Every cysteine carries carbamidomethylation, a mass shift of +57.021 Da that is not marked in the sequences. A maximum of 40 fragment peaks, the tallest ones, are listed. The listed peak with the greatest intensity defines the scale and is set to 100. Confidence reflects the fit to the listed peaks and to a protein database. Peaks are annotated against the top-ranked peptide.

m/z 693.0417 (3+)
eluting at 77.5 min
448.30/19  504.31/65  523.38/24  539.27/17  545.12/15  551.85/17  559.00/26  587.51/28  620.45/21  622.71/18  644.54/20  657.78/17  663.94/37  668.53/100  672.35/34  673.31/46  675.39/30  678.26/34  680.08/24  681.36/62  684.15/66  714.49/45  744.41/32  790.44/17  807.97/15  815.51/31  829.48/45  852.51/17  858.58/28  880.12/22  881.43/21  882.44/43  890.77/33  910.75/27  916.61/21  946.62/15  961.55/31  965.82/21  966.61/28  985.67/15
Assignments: 448.30 -> y4, 620.45 -> y6 +TA, 790.44 -> y8 +VA, 961.55 -> y10 +GN, 622.71 -> y13++ +LVA, 673.31 -> y14++ +T, 946.62 -> b8, 523.38 -> b9++ +V, 559.00 -> b10++ +A, 587.51 -> b11++ +G, 644.54 -> b12++ +N, 815.51 -> b16++, 880.12 -> b17++ +E
Matches:
1. KTYPEITLVAGNVATAEATK - 99%
Modifications: none
Chemical formula: C92H153N23O31
Error: -3.4 ppm
Matched intensity: 26%
Cleavages seen: 10 of 19
Protein: Inosine-5'-monophosphate dehydrogenase (guaB, P65169)
Location: 268-287
Neutral mass: 2076.103 Da
Order taken from the database: K1-I6, V13-A14, T15-A16, A18-K20

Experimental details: Sample origin: Staphylococcus aureus subsp. aureus str. Newman. Sample conditions: strain: Newman; material: cells; medium: chemically defined medium without methionine; treatment: methionine addition after methionine deprivation; dose: 10 mM methionine; time: 240 min after methionine addition; method: Orbitrap Elite, label-free. Protease for the digest: trypsin. The technique used to fragment the peptides was CID. The fragment scans are low resolution (about ±0.5 m/z).